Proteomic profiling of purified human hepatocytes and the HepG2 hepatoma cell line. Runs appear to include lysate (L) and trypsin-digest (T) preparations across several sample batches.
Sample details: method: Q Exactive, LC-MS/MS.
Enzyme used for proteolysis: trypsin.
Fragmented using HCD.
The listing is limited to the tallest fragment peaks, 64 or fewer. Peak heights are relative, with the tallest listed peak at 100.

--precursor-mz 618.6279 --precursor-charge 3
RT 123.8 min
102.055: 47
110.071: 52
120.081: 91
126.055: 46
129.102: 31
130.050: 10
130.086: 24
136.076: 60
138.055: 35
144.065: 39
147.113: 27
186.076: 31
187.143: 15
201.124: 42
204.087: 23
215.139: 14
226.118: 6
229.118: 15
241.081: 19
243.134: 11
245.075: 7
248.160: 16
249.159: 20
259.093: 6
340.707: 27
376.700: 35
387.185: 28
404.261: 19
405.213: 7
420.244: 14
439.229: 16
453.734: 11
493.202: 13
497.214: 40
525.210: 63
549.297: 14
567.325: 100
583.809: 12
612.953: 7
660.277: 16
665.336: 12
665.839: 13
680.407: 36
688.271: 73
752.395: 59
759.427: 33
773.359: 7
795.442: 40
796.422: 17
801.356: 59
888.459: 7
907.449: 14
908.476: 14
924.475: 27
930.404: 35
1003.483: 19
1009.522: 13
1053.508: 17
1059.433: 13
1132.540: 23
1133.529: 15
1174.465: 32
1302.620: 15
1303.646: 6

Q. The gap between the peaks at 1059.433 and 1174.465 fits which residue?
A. The separation is 115.032, consistent with aspartate (D) at residue mass 115.027.

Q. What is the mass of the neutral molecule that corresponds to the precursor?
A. The neutral mass is 1852.862 Da, from (m/z − 1.00728) × 3.

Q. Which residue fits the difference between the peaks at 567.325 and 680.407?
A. The two peaks differ by 113.082; this matches leucine or isoleucine (L/I), residue mass 113.084.

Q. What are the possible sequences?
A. [-17.0265]-QEFHYIEEDLYRTK
Match probability: 99%

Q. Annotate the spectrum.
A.
- 147.113: y1
- 248.160: y2
- 404.261: y3
- 567.325: y4
- 680.407: y5
- 340.707: y5 2+
- 795.442: y6
- 924.475: y7
- 1053.508: y8
- 583.809: y9 2+
- 665.336: y10 2+
- 241.081: b2
- 525.210: b4
- 688.271: b5
- 801.356: b6
- 930.404: b7
- 1059.433: b8
- 1174.465: b9
- 129.102: y1-H2O
- 130.086: y1-NH3
- 907.449: y7-NH3
- 453.734: y7-H2O 2+
- 497.214: a4
- 660.277: a5
- 773.359: a6
- 612.953: precursor-NH3 3+
- 201.124: DL-CO internal
- 215.139: IE-CO internal
- 229.118: DL internal
- 243.134: IE internal
- 245.075: ED internal
- 259.093: EE internal
- 102.055: immonium E
- 110.071: immonium H
- 120.081: immonium F
- 136.076: immonium Y
- 665.839: y10 2+ 13C